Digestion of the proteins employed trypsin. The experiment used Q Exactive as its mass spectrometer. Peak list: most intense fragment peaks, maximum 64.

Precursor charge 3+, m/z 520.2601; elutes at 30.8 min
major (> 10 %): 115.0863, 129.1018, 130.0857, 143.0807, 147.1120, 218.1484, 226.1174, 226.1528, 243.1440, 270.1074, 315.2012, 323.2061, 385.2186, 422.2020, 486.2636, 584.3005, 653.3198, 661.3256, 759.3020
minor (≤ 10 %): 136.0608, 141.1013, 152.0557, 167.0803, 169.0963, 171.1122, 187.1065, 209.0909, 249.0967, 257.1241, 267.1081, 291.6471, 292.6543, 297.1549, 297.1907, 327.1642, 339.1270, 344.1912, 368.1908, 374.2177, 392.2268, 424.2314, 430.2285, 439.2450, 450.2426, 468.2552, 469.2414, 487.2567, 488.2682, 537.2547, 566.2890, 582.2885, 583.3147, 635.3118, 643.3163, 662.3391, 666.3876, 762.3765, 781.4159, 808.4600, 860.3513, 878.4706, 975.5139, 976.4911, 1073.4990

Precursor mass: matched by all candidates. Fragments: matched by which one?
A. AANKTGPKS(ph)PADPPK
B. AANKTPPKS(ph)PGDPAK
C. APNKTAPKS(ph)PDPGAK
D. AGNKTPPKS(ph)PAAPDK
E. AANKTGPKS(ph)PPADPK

B

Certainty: 0.99
Labelled peaks:
115.0863,a2+
129.1018,y1-H2O+
130.0857,y1-NH3+
141.1013,internal-PA-CO
143.0807,b2+
147.1120,y1+
169.0963,internal-PA
218.1484,y2+
226.1528,internal-PK
243.1440,internal-NK
257.1241,b3+
270.1074,internal-PGD
292.6543,y6++
297.1907,y3-H2O+
315.2012,y3+
323.2061,internal-PPK
327.1642,y7-H3PO4++
344.1912,internal-NKT
368.1908,b4-NH3+
385.2186,b4+
430.2285,y4+
439.2450,b9-H3PO4++
468.2552,b5-H2O+
469.2414,b5-NH3+
486.2636,b5+
487.2567,y5+
488.2682,y10-H3PO4++
537.2547,y10++
566.2890,b6-NH3+
583.3147,b6+
584.3005,y6+
643.3163,y12-NH3++
653.3198,y7-H3PO4+
781.4159,y8-H3PO4+
808.4600,b8+
878.4706,y9-H3PO4+
975.5139,y10-H3PO4+
1073.4990,y10+